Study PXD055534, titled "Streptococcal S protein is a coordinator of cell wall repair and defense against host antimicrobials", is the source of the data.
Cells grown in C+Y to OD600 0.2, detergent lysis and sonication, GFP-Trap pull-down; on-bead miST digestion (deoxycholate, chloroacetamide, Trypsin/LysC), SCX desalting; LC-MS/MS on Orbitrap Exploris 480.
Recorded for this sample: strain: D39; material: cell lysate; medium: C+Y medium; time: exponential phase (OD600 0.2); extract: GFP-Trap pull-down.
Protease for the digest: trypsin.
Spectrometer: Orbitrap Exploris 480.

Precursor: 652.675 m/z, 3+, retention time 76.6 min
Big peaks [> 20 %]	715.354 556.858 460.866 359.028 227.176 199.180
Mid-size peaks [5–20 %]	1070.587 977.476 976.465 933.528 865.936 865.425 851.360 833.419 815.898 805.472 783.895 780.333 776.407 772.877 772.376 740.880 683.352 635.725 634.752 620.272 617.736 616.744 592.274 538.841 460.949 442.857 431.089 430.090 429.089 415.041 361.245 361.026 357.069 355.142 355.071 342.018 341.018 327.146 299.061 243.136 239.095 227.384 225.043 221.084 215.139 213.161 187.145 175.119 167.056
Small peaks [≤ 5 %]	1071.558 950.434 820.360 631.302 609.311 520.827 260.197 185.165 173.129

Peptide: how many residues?
The peptide has 17 residues.

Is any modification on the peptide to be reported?
Yes. Present: oxidation on M8.

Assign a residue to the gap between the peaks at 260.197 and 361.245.
gap=101.048; residue=threonine (T); residue mass=101.048

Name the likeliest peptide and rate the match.
ILVSNPDM[Oxidation]HQTLTETLK
Conf.: firm

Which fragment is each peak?
199.180 a2+, 227.176 b2+, 260.197 y2+, 361.245 y3+, 609.311 y10++, 683.352 b12++, 715.354 y12++, 772.376 y13++, 772.877 y13++ 13C, 783.895 y14-CH4SO++, 805.472 y7+, 815.898 y14++, 865.425 y15++, 933.528 y8+, 1070.587 y9+